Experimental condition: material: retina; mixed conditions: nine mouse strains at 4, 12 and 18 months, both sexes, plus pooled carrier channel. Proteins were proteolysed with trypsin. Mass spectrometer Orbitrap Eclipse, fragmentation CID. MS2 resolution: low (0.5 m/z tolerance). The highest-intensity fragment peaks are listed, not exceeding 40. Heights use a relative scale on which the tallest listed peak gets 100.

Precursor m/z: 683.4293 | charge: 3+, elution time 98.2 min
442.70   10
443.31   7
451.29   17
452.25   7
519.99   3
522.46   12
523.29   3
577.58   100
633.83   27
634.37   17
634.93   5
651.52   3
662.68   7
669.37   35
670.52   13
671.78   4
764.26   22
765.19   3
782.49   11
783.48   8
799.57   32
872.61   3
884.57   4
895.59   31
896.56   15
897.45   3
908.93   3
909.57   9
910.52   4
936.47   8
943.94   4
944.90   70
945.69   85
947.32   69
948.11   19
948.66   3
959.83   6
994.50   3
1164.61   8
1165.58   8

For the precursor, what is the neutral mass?
M = (m/z − 1.00728) × 3 = 2047.266 Da.

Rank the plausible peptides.
  (tmtpro)-FK(tmtpro)PGDLIFAK(tmtpro) (very high)

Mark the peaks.
442.70 -> b2++, 451.29 -> y1+, 519.99 -> b4++, 522.46 -> y2+, 523.29 -> y2+ 13C, 577.58 -> b5++, 633.83 -> b6++, 669.37 -> y3+, 670.52 -> y3+ 13C, 764.26 -> b8++, 782.49 -> y4+, 884.57 -> b2+, 895.59 -> y5+, 896.56 -> y5+ 13C, 1164.61 -> y8+

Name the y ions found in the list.
y1, y2, y3, y4, y5 and y8.

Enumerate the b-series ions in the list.
b2, b4, b5, b6 and b8.